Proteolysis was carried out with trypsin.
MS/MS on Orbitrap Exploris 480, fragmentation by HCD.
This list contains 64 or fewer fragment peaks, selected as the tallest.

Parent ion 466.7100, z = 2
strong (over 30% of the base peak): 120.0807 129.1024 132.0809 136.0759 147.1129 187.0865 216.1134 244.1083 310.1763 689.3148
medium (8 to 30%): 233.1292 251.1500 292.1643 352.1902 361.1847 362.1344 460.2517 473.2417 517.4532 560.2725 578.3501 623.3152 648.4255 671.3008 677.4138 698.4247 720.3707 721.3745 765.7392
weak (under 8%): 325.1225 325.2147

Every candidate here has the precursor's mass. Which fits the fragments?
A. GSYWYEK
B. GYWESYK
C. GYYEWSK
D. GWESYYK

D, peptide GWESYYK. The b and y ions that match come to 1 for A, 2 for B, 1 for C and 6 for D.

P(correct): 99%
Fragment annotation:
  129.1024 y1-H2O
  136.0759 imm. Y
  147.1129 y1
  216.1134 a2
  244.1083 b2
  292.1643 y2-H2O
  310.1763 y2
  473.2417 y3
  560.2725 y4
  671.3008 y5-H2O
  689.3148 y5